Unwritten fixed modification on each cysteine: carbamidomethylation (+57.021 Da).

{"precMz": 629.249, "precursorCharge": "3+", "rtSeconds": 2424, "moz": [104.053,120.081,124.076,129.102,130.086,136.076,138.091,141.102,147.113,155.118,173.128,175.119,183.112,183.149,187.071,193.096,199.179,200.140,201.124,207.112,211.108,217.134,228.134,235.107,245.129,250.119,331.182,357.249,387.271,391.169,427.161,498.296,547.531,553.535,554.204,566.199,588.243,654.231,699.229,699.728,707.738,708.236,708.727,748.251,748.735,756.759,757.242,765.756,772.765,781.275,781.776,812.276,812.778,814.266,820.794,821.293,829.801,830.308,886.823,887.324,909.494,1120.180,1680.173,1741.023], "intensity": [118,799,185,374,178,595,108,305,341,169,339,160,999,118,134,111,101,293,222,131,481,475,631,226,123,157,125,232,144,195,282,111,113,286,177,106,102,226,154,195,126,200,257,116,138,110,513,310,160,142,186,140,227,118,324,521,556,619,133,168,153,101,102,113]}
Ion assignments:
- M immonium, 104.053
- F immonium, 120.081
- y1-H2O, 129.102
- y1-NH3, 130.086
- Y immonium, 136.076
- y1, 147.113
- a2, 200.140
- b2-NH3, 211.108
- b2, 228.134
- y13(3+), 553.535
- y11-NH3(2+), 699.229
- y11-NH3(2+) M+1, 699.728
- y11(2+), 707.738
- y11(2+) M+1, 708.236
- y12-NH3(2+), 772.765
- y12(2+), 781.275
- y12(2+) M+1, 781.776
- y13-H2O(2+), 820.794
- y13-NH3(2+), 821.293
- y13(2+), 829.801
- y13(2+) M+1, 830.308
- y14(2+), 886.823
- y14(2+) M+1, 887.324
ID: INPFNNDYFNGMCNK, carrying a calcium ion in place of two protons (+37.947 Da) at an undetermined site (0.40) / another sequence or form (0.60)
Measured neutral mass: 1884.725 Da

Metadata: Taxonomy: Salmo salar. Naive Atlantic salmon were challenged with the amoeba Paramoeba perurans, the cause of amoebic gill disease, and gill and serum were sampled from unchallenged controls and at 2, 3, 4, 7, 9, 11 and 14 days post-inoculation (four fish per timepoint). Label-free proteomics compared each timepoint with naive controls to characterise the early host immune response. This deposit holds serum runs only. Proteolytic enzyme: trypsin. Instrument used: Q Exactive. Fragmentation used: HCD.